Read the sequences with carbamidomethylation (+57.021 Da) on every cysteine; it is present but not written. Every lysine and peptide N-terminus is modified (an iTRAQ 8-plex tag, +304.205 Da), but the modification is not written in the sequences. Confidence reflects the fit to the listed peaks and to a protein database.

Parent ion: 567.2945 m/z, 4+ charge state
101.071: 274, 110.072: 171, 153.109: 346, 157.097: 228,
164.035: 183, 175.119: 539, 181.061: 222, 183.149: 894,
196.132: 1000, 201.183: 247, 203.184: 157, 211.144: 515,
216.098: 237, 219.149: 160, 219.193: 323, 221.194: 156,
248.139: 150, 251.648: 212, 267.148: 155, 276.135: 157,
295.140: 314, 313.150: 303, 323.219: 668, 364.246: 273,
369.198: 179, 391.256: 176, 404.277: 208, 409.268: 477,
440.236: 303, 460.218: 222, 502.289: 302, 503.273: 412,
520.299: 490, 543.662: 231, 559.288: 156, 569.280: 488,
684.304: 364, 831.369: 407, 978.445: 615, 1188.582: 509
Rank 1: SQPSQFVPIFFDEAGHR (99%)
Mods: only the fixed ones
Chemical formula: C97[13C]7H152N27[15N]O29
Theoretical neutral mass: 2265.1485 Da
Precursor mass error: +0.2 ppm
Backbone bonds with an ion: 9 of 16
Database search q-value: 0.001
From protein: Transketolase (MAE_61820, B0JKF0)
Precursor neutral mass: 2265.149 Da
Residues the ladder does not order: S1-Q2, P3-V7, P8-I9, G15-H16
What each peak is: 978.445 is y8 | 175.119 is y1 | 1188.582 is y10 | 520.299 is b2 | 569.280 is y5 | 503.273 is b2-NH3 | 831.369 is y7 | 684.304 is y6 | 295.140 is internal-QPS-H2O | 440.236 is y4 | 313.150 is internal-QPS | 502.289 is b2-H2O | 101.071 is immonium Q | 364.246 is a1 | 460.218 is internal-PSQF | 369.198 is y3 | 110.072 is immonium H | 276.135 is y5-H2O 2+ | 559.288 is internal-PSQFV

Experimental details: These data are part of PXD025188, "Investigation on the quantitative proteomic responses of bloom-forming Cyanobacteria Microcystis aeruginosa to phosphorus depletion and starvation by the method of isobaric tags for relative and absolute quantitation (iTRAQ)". The specimen is from Microcystis aeruginosa. Experimental condition: strain: FACHB-905; material: cells; medium: BG-11 with varied phosphorus; time: 7 days; mixed conditions: phosphorus 5.4 mg/L (2 replicates), 0.054 mg/L (3 replicates), 0 mg/L (3 replicates); fraction: SCX fraction 10. The peptides come from proteins digested with trypsin. How were the spectra acquired? On Q Exactive HF, using HCD.